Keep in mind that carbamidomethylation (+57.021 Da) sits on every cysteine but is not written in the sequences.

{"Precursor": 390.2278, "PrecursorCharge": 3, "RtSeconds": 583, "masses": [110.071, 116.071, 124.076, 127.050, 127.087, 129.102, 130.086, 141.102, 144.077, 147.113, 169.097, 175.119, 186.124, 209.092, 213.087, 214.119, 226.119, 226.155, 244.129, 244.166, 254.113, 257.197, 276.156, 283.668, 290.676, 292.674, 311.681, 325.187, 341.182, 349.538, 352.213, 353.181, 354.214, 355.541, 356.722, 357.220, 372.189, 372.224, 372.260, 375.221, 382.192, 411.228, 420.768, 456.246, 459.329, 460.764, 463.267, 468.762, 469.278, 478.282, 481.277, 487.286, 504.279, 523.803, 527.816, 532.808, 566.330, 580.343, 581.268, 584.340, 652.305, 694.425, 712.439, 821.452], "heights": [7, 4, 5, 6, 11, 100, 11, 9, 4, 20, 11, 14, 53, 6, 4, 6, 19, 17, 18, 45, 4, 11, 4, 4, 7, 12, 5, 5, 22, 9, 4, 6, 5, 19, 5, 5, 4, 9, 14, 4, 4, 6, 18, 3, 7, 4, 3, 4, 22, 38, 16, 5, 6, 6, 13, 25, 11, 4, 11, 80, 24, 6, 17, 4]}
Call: NVDKKPDKPK
Estimated probability: 99%
Mods: none | Theoretical neutral mass: 1167.6612 Da | Matched intensity: 65% | From protein: PHD finger protein 3 (PHF3, Q92576) | Location: 1991-2000 | Taxon: Homo sapiens | Measured neutral mass: 1167.662 Da | Stretches of unproven order: none
Assigned peaks: {"147.113": "y1", "244.166": "y2", "372.260": "y3", "487.286": "y4", "584.340": "y5", "292.674": "y5^2+", "712.439": "y6", "356.722": "y6^2+", "420.768": "y7^2+", "478.282": "y8^2+", "527.816": "y9^2+", "352.213": "y9^3+", "214.119": "b2", "129.102": "y1-18", "130.086": "y1-17", "226.155": "y2-18", "469.278": "y4-18", "566.330": "y5-18", "283.668": "y5-18^2+", "694.425": "y6-18", "186.124": "a2", "213.087": "internal PD", "244.129": "internal DK", "257.197": "internal KK", "341.182": "internal KPD", "372.224": "internal DKK"}

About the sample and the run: The biological material was derived from Homo sapiens. Conditions of this sample: clinical group: histologically normal; time: adult; material: natural killer cells; extract: SDS-PAGE gel protein fractionation; method: gel fractionation, LTQ Orbitrap Elite; fraction: 04. Cleaved with trypsin. For these spectra the fragmentation method was HCD.